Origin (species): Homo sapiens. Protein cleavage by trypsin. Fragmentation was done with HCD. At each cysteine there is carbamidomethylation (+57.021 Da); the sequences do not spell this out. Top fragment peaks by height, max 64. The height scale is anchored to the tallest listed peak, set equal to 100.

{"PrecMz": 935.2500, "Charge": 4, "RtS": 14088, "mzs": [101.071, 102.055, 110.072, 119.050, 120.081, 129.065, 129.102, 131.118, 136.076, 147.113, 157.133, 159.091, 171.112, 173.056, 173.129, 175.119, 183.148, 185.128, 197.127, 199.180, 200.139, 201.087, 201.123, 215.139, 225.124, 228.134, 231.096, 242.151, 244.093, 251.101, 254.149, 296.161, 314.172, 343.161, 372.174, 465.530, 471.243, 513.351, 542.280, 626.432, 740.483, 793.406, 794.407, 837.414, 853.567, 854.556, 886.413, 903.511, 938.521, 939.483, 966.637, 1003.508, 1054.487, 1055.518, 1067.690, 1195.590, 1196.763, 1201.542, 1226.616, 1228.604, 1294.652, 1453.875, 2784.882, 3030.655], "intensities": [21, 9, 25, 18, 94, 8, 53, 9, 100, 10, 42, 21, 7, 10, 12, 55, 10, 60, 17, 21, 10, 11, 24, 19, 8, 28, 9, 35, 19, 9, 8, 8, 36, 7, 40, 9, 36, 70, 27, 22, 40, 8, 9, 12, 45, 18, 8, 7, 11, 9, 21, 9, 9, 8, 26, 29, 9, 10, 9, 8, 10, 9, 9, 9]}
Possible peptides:
* IAELCANSIKDYELQLASYTSGLETLLNIPIKR with an M+1 precursor 60%
* IAELCAN(deam)SIKDYELQLASYTSGLETLLNIPIKR 20%
* IAELCANSIKDYELQ(deam)LASYTSGLETLLNIPIKR 10%
Fragment ions (first sequence): [(101.071, "Imm-Q"), (102.055, "Imm-E"), (136.076, "Imm-Y"), (157.133, "a2"), (171.112, "internal GL"), (173.129, "internal SI-CO"), (175.119, "y1"), (185.128, "b2"), (197.127, "internal TL-H2O"), (200.139, "y3-NH3^2"), (201.087, "internal AE"), (201.123, "internal SI"), (215.139, "internal TL"), (228.134, "internal LN"), (231.096, "internal ET"), (242.151, "internal LQ"), (251.101, "internal SY"), (296.161, "b3-H2O"), (314.172, "b3"), (513.351, "y4"), (542.280, "b10-NH3^2"), (626.432, "y5"), (740.483, "y6"), (853.567, "y7"), (938.521, "y17^2"), (966.637, "y8"), (1067.690, "y9"), (1453.875, "y13")]